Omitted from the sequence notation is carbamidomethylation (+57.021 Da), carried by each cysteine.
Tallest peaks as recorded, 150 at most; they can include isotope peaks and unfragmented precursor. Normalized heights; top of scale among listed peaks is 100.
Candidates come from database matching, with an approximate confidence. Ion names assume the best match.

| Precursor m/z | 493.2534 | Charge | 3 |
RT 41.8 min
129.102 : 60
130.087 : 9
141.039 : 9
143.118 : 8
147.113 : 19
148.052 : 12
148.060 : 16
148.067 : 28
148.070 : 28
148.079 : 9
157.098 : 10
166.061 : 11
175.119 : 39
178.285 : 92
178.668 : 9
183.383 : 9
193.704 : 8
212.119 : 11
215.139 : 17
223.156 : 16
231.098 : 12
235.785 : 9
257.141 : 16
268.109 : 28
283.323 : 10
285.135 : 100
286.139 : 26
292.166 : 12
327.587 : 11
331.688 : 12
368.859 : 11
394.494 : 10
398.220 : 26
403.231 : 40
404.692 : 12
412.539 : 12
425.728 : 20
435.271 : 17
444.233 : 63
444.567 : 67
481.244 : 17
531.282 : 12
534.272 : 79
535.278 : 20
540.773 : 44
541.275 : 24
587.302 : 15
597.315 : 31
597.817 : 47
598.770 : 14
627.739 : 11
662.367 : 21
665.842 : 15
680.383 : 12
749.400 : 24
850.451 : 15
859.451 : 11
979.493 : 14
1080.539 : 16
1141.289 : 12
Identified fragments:
175.119: y1 +R
403.231: y3 +LD
534.272: y4 +M
662.367: y5 +K
331.688: y5^2+
749.400: y6 +S
850.451: y7 +T
425.728: y7^2+
979.493: y8 +E
1080.539: y9 +T
540.773: y9^2+
597.315: y10^2+ +I
665.842: y11^2+ +H
444.233: y11^3+
285.135: b2 +FH
398.220: b3 +I
481.244: y8-H2O^2+
257.141: a2
215.139: int(IT)
231.098: int(TE)
286.139: b2 iso1
444.567: y11^3+ iso1
535.278: y4 iso1
541.275: y9^2+ iso1
Proposed peptide: FHITETSKMLDR, 99%
Mods: none; Formula: C64H104N18O20S; Calculated mass: 1476.7395 Da; Share of listed intensity explained: 55%; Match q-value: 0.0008; Precursor neutral mass: 1476.738 Da; Order taken from the database: L10-D11

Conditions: Crosslinking mass spectrometry was used to probe how binding of the delta subunit and HelD reshapes Bacillus subtilis RNA polymerase. RNAP purified from a helD/rpoE deletion strain was assembled alone, with delta, with HelD, or with both. Each complex was crosslinked with sulfo-SDA and analysed unfractionated and as size-exclusion fractions enriched for crosslinked peptides. Sulfo-SDA photo-crosslinking, SDS-PAGE band excision, in-gel digestion, StageTip desalting; 10% injected directly, 90% SEC-fractionated (Superdex Peptide); C18 nanoLC, Orbitrap Fusion Lumos DDA, HCD, charge 3-7+. The sample: organism: Bacillus subtilis; material: purified RNA polymerase complex; genotype: RNAP from helD and rpoE (delta) deletion strain; treatment: HelD added; extract: unfractionated digest (10%). Peptides were generated by digestion with trypsin. Analysis was carried out on Orbitrap Fusion Lumos.